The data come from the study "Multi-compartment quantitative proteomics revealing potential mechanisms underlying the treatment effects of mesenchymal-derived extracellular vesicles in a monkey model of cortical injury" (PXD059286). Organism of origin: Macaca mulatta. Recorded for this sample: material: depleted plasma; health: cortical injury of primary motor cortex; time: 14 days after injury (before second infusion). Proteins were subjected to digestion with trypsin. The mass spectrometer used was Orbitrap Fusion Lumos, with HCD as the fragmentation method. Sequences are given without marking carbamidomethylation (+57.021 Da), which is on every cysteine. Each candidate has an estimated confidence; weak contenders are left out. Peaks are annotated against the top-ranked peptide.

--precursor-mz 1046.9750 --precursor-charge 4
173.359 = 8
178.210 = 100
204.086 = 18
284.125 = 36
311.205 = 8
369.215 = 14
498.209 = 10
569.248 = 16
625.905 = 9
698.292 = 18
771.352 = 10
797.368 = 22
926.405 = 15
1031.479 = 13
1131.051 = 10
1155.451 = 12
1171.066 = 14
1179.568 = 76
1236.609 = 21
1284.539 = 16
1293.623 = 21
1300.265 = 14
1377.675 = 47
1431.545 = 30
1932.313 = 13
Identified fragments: {"771.35": "y13^2+", "1131.05": "y20^2+", "1179.57": "y21^2+", "1293.62": "y23^2+", "1377.68": "y25^2+", "498.21": "b4", "569.25": "b5", "698.29": "b6", "797.37": "b7", "926.41": "b8", "1155.45": "b10", "1284.54": "b11", "1431.55": "b12", "1171.07": "y21-17^2+", "284.13": "int(PAD)", "369.22": "int(PSLA)"}
Interpretation: SHCLAEVENDEM(ox)PADLPSLAADYVESKDVCKNYAEAK
Conf.: 0.90
Modified residues: oxidation on M12 | Formula: C176H274N46O66S3 | Error: +1.2 ppm | Share of listed intensity explained: 64% | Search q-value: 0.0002 | Precursor neutral mass: 4183.871 Da